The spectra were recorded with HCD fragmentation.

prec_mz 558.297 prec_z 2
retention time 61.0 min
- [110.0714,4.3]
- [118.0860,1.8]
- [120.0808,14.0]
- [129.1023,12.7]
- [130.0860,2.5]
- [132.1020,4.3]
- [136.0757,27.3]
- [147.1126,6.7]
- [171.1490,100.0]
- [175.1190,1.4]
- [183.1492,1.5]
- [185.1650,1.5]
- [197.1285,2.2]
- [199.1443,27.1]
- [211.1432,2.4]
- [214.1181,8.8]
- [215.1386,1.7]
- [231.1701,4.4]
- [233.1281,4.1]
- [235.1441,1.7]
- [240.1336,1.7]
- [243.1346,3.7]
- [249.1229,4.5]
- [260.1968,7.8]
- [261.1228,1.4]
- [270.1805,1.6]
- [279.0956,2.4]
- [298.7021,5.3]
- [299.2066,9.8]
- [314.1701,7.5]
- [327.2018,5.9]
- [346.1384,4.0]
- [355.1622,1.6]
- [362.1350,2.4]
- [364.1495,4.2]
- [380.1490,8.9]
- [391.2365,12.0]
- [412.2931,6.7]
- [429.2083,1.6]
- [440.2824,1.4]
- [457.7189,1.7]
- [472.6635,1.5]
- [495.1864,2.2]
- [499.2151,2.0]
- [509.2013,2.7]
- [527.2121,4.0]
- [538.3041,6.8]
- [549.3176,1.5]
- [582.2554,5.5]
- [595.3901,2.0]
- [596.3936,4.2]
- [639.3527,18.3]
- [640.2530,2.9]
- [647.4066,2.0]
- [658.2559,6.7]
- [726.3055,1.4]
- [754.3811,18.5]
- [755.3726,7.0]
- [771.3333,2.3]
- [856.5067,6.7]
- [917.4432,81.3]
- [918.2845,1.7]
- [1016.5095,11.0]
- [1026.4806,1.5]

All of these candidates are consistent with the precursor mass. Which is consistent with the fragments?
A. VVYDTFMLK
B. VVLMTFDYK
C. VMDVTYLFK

Option A. b and y ions that find a matching peak: 9 for A, 4 for B and 3 for C.

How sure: 99%
Peak identities: [(171.1490, "a2"), (917.4432, "y7"), (136.0757, "Imm-Y"), (199.1443, "b2"), (754.3811, "y6"), (639.3527, "y5"), (120.0808, "Imm-F"), (129.1023, "y1-H2O"), (391.2365, "y3"), (1016.5095, "y8"), (260.1968, "y2"), (538.3041, "y4"), (147.1126, "y1"), (249.1229, "int(TF)"), (364.1495, "int(DTF)"), (346.1384, "int(DTF-H2O)"), (527.2121, "int(YDTF)"), (130.0860, "y1-NH3"), (279.0956, "int(YD)"), (495.1864, "int(DTFM)")]